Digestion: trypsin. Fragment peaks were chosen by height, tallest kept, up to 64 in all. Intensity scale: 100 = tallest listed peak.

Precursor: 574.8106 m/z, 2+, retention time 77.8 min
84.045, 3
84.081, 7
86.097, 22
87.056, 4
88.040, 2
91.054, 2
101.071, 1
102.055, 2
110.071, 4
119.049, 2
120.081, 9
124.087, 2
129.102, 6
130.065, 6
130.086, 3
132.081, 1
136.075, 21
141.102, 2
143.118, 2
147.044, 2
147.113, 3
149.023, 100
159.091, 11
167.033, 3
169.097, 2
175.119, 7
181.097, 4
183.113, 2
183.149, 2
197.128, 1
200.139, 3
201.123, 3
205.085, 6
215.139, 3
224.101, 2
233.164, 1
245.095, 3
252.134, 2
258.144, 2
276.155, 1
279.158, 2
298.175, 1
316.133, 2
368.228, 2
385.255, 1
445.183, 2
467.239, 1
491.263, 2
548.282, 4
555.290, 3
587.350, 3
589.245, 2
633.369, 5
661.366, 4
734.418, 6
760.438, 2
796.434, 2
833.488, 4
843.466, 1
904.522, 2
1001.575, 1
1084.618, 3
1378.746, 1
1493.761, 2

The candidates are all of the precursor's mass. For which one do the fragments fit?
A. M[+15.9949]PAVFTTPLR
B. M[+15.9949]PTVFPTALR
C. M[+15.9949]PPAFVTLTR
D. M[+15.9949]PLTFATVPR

The answer is A, M[+15.9949]PAVFTTPLR.

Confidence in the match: 99%
Marked peaks:
ion	m/z
imm(L/I)	86.097
imm(F)	120.081
y1+	175.119
y6+	734.418
y7+	833.488
b2-CH4SO+	181.097
b2+	245.095
y5+	587.350
y8+	904.522
b3-CH4SO+	252.134
y3-NH3+	368.228
b3+	316.133
y9+	1001.575
y3+	385.255